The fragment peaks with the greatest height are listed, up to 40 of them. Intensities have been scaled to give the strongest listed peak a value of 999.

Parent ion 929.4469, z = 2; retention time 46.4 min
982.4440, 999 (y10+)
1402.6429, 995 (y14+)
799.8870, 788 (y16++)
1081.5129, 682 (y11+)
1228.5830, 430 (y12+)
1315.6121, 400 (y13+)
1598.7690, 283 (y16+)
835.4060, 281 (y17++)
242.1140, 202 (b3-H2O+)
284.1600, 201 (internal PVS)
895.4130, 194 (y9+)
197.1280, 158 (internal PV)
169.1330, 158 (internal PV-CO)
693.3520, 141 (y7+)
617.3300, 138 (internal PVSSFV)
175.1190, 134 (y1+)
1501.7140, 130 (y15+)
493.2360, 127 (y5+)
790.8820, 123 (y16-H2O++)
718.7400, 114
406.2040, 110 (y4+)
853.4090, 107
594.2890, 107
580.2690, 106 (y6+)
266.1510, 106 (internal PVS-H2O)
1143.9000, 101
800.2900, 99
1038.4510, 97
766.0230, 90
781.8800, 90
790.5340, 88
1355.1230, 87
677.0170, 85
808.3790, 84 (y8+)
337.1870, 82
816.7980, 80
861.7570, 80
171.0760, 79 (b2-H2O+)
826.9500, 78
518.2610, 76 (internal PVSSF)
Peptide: TSAPVSSFVSSDLSSGSSR (prob. 99%)
Modifications: none
Mass error: +2.2 ppm
Matched intensity: 84%
Bonds covered: 15 of 18
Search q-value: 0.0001
Protein match: GCF C-terminal domain-containing protein (TGME49_300330, S8G1K1)
Position in protein: 47-65
Protein's organism: Toxoplasma gondii
Neutral mass: 1856.879 Da
Stretches of unproven order: T1-S2, G16-S18

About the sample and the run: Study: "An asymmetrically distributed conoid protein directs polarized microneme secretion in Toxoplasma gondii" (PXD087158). The biological source of the sample is Toxoplasma gondii ME49. Sample conditions: extract: streptavidin enrichment of biotinylated proteins, in-gel tryptic digest. For digestion, trypsin was used.